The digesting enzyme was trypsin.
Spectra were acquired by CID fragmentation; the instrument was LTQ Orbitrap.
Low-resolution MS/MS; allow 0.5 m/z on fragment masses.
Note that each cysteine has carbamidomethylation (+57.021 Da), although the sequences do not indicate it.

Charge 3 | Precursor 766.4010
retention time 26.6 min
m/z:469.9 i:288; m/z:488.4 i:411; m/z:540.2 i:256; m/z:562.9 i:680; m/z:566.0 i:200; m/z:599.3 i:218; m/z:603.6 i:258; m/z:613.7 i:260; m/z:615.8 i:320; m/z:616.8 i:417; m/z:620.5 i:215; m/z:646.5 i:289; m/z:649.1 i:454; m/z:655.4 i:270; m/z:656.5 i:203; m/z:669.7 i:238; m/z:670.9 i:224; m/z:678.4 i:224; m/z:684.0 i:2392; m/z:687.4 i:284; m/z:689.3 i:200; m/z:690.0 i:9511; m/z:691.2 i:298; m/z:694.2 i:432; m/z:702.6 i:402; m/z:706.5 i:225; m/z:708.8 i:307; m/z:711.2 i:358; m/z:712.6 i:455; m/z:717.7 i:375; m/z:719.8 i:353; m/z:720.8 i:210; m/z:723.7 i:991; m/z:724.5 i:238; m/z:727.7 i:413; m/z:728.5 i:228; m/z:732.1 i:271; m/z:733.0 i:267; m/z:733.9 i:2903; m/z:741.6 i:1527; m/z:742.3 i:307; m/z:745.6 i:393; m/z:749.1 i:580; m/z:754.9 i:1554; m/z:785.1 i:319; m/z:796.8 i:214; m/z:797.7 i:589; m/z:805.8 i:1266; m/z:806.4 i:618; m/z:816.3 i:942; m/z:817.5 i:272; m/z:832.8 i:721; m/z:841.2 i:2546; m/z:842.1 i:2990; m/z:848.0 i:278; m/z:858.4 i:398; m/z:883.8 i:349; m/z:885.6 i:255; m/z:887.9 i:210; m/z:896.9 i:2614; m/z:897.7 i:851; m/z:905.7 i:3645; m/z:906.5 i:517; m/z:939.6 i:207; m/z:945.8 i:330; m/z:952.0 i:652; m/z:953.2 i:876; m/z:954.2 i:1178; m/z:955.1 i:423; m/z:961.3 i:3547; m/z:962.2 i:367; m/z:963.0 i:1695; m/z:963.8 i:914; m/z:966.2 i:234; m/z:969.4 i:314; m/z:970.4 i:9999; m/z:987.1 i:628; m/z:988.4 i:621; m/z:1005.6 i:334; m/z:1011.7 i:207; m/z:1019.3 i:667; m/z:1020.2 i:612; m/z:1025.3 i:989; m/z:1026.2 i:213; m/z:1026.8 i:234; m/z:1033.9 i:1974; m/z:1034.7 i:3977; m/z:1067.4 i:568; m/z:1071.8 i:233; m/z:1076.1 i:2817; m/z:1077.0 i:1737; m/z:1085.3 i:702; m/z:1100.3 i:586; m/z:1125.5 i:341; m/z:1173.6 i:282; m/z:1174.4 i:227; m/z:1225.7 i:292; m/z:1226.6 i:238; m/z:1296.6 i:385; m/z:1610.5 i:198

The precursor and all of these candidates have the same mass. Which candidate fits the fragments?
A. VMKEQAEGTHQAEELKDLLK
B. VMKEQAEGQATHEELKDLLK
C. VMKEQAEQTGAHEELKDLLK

Candidate B, VMKEQAEGQATHEELKDLLK. How many b and y ions match? 21 for A, 26 for B and 21 for C.

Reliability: very strong
Ion assignments: y11^2+ 649.1, y18-H2O^3+ or y18-NH3^3+ 684.0, b6 687.4, y18^3+ 690.0, y13^2+ 741.6, y14^2+ 805.8, b7 816.3, b15^2+ or y15^2+ 841.2, y7 858.4, y16^2+ or b16^2+ 905.7, b17-H2O^2+ 954.2, b17^2+ 963.0, y17^2+ 970.4, y18-H2O^2+ 1025.3, y18^2+ 1033.9, b19^2+ 1076.1, b11 1173.6, b11 M+1 1174.4, y10 1225.7, y10 M+1 1226.6, y11 1296.6